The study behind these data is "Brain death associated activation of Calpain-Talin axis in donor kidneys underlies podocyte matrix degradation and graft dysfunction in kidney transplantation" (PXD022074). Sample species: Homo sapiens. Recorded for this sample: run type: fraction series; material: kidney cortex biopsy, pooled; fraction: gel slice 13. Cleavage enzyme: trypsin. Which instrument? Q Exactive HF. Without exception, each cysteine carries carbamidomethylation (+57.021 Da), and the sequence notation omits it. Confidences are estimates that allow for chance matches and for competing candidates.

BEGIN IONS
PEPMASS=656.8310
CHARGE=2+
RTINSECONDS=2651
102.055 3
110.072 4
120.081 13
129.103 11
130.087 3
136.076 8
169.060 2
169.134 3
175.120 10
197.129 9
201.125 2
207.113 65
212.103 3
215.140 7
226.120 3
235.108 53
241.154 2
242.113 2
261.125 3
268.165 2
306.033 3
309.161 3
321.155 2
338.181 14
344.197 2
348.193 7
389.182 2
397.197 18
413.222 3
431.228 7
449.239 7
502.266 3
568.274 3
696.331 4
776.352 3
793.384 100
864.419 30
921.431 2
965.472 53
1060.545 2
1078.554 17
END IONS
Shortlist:
1. SFLTAPQTEYR: confident
Explained intensity: 90% | Bonds covered: 8 of 10 | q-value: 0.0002 | Taxon: Homo sapiens | Neutral mass: 1311.647 Da | Stretches of unproven order: S1-F2, T8-E9
Peaks accounted for: 102.055 = Imm-E | 120.081 = Imm-F | 136.076 = Imm-Y | 175.120 = y1 | 197.129 = internal-LT-H2O | 207.113 = a2 | 215.140 = internal-LT | 226.120 = internal-PQ | 235.108 = b2 | 321.155 = y2-NH3 | 338.181 = y2 | 348.193 = b3 | 397.197 = y6++ | 431.228 = b4-H2O | 449.239 = b4 | 502.266 = b5-H2O | 568.274 = y4 | 696.331 = y5 | 776.352 = y6-NH3 | 793.384 = y6 | 864.419 = y7 | 965.472 = y8 | 1060.545 = y9-H2O | 1078.554 = y9